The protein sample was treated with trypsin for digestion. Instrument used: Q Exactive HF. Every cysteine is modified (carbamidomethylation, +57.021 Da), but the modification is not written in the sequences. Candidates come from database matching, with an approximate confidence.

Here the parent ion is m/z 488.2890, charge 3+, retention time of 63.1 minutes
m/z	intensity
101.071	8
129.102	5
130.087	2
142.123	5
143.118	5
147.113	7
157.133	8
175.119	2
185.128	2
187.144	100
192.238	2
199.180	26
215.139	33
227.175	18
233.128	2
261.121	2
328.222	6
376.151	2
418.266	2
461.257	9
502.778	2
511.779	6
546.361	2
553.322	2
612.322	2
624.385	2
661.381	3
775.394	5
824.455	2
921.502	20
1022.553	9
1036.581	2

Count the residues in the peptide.
The peptide is 13 residues long.

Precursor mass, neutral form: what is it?
1461.845 Da = 3 × (m/z − 1.00728).

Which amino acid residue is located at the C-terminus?
Lysine, i.e. K.

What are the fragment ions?
y1 147.113
y4 418.266
y5 546.361
y6 661.381
y7 824.455
y8 921.502
y8++ 461.257
y9 1022.553
y9++ 511.779
b2 215.139
b3 328.222
y1-H2O 129.102
y1-NH3 130.087
y9-H2O++ 502.778
a2 187.144
int. AL-CO 157.133
int. AL 185.128
int. LI-CO 199.180
int. LI 227.175
int. PY-CO 233.128
int. PY 261.121
int. PYD 376.151

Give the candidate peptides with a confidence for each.
TLIITPYDKSALK - 0.99

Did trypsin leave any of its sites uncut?
Uncut after K9; total 1.

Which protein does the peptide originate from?
Ribosome-recycling factor (frr, A0A4Y4B2C8, Microbacterium maritypicum), residues 64 to 76.

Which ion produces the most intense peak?
For m/z 187.144, the assignment is a2: the first 2 residues (TL), charge 1+, minus CO.

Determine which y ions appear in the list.
y1, y4, y5, y6, y7, y8 and y9.